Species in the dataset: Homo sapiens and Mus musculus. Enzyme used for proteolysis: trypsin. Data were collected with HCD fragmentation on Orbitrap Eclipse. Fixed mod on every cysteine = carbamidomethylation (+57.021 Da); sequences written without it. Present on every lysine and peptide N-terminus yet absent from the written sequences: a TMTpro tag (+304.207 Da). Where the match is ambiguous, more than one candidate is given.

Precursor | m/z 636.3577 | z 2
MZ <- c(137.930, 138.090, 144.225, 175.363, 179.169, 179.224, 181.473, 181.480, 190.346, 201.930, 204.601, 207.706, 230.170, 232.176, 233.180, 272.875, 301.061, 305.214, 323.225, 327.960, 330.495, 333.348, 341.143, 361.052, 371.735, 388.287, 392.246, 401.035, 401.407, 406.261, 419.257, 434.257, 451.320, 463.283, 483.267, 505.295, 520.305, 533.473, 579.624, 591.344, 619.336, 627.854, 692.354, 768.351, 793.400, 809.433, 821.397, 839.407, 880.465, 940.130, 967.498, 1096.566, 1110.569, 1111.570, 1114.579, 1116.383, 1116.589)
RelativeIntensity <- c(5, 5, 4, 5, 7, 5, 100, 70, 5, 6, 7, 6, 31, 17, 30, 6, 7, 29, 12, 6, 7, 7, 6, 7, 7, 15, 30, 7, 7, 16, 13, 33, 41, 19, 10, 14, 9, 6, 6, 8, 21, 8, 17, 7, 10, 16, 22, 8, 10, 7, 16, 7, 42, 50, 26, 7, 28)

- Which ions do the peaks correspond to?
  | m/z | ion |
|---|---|
| 451.32 | y1 +K |
| 809.43 | y5 |
| 880.47 | y6 +A |
| 392.25 | b1 +S |
| 463.28 | b2 +A |
| 520.31 | b3 +G |
| 692.35 | b5 +DG |
| 821.40 | b6 +E |
| 793.40 | a6 |
| 305.21 | intact tag |

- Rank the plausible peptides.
  1. SAGDGEK (probable, 95%)

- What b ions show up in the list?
  b1, b2, b3, b5 and b6.

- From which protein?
  Spliceosome-associated protein CWC27 homolog (Cwc27, Q3TKY6, Mus musculus), residues 300 to 306.

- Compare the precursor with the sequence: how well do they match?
  Taking 636.3580 as the calculated m/z, the error equals -0.5 ppm.

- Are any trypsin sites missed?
  No, none.